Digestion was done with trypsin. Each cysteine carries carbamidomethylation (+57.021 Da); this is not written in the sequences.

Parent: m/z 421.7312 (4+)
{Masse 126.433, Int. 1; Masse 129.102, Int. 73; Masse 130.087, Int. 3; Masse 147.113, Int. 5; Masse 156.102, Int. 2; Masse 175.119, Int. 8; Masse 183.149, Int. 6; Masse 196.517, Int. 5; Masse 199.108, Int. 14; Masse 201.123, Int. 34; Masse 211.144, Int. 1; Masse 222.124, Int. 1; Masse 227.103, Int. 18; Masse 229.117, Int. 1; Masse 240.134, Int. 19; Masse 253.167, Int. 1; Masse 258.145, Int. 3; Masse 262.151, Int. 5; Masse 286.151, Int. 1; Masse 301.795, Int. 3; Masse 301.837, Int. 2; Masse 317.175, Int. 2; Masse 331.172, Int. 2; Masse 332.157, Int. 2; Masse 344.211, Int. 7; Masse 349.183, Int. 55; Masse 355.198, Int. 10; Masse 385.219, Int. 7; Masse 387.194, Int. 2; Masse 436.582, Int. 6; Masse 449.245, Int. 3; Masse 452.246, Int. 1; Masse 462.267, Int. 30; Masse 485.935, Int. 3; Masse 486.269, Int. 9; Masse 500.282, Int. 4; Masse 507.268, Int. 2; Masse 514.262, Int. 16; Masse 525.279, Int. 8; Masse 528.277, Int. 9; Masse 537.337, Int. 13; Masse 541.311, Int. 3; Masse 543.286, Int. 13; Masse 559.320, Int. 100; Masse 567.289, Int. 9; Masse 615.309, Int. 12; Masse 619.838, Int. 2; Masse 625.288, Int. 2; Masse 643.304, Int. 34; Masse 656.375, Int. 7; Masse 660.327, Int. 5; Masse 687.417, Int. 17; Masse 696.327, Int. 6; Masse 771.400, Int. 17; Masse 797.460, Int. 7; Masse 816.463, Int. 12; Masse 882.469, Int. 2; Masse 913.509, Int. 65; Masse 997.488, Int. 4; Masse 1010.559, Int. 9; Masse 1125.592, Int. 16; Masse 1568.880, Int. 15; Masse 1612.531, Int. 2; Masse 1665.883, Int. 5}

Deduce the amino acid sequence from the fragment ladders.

A neutral mass of 1682.896 Da follows from the precursor at m/z 421.7312 with charge 4+.

For the y series, read from the C-terminus and start from water plus a proton (19.018):
y1 175.119: +156.101 = R
y2 262.151: +87.032 = S
y3 349.183: +87.032 = S
y4 462.267: +113.084 = L/I
y5 559.320: +97.053 = P
y6 687.417: +128.097 = K
y7 816.463: +129.046 = E
y8 913.509: +97.046 = P
y? 1568.880: +655.371 = an unassigned stretch
Subtract the last y ion from the whole peptide (MH+): 115.02 = D

b ladder from the N-terminus, baseline proton = 1.007:
b2 229.117: +228.110 = perhaps D + L/I, or E + V, or M + P (order unknown)
b3 385.219: +156.102 = R
b4 514.262: +129.043 = E
b5 643.304: +129.042 = E
b6 771.400: +128.096 = K
b8 997.488: +226.088 = perhaps E + P (order unknown)
b9 1125.592: +128.104 = K

The complement of y 1568.880 lies 113.09 from b 229.117: L/I

Record: peptide DIREEKPEKPLSSR, matched; mass 1682.895 Da, calculated. The ladders do not distinguish L from I.

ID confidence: near certain, 99%
Peak assignments: 559.32 (y5) | 913.51 (y8) | 349.18 (y3) | 643.30 (b5) | 201.12 (a2) | 462.27 (y4) | 240.13 (internal EK-H2O) | 227.10 (internal PE) | 687.42 (y6) | 771.40 (b6) | 1125.59 (b9) | 514.26 (b4) | 1568.88 (y13) | 199.11 (internal PE-CO) | 543.29 (internal REEK) | 615.31 (a5) | 816.46 (y7) | 355.20 (internal EKP) | 486.27 (a4) | 528.28 (internal IREE) | 175.12 (y1) | 385.22 (b3) | 344.21 (y6++) | 183.15 (internal PL-CO) | 262.15 (y2) | 997.49 (b8) | 258.15 (internal EK) | 541.31 (y5-H2O) | 485.94 (y12+++) | 625.29 (b5-H2O) | 332.16 (y3-NH3) | 331.17 (y3-H2O) | 286.15 (internal RE) | 229.12 (b2) | 211.14 (internal PL)